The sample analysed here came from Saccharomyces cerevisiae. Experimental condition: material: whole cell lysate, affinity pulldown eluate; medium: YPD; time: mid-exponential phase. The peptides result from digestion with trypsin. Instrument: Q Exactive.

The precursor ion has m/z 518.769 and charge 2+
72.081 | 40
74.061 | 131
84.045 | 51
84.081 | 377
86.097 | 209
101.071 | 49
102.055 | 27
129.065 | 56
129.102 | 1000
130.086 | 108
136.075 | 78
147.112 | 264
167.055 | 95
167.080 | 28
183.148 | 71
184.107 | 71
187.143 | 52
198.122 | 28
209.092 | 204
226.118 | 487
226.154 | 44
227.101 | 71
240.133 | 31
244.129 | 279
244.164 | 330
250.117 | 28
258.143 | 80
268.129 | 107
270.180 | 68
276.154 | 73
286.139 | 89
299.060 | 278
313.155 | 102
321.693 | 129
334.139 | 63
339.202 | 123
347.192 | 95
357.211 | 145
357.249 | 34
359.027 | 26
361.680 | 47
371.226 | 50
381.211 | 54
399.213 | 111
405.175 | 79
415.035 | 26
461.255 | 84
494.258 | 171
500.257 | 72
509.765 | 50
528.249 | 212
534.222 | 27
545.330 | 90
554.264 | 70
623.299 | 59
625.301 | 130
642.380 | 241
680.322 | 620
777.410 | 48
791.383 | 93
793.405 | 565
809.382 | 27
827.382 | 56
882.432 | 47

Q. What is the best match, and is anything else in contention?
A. {"DKIGEFAEK": 0.99}

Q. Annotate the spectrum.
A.
- 147.112: y1+
- 276.154: y2+
- 347.192: y3+
- 494.258: y4+
- 623.299: y5+
- 680.322: y6+
- 793.405: y7+
- 461.255: y8++
- 244.129: b2+
- 357.211: b3+
- 129.102: y1-H2O+
- 130.086: y1-NH3+
- 258.143: y2-H2O+
- 226.118: b2-H2O+
- 227.101: b2-NH3+
- 339.202: b3-H2O+
- 509.765: prec-H2O++
- 334.139: int(GEF)
- 405.175: int(GEFA)
- 84.045: E-H2O immonium
- 84.081: K-NH3 immonium
- 86.097: L/I immonium
- 102.055: E immonium

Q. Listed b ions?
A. b2 and b3.

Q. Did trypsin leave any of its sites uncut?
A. 1, on the C-terminal side of K2.

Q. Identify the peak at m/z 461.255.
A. m/z: 461.255 | Ion: y8++ | Description: the last 8 residues (KIGEFAEK), charge 2+

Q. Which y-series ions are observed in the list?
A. y1, y2, y3, y4, y5, y6, y7 and y8.